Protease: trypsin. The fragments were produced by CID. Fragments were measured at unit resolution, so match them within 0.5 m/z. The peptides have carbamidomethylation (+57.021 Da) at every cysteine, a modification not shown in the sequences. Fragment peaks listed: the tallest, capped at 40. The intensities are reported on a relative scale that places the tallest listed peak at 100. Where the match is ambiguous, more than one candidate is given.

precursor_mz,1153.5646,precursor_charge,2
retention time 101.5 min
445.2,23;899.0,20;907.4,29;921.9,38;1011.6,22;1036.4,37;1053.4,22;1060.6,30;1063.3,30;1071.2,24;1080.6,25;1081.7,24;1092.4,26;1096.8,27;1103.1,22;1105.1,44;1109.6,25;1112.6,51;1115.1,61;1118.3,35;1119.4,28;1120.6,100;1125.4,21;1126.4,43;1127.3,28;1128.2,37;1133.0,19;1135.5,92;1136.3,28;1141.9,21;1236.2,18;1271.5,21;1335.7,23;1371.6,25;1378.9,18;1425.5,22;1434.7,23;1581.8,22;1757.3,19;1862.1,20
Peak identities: 445.2 -> y4, 1036.4 -> y9, 1335.7 -> y12, 1434.7 -> y13, 1581.8 -> y14, 1125.4 -> y19(2+), 1862.1 -> b16
What it could be:
- GYEVIYM[+15.9949]VDAIDEYAIGQLK	0.60
- GYEVLYM[+15.9949]VDAIDEYAIGQLK	0.30
These differ only by I and L, which have the same mass.
Measured neutral mass: 2305.115 Da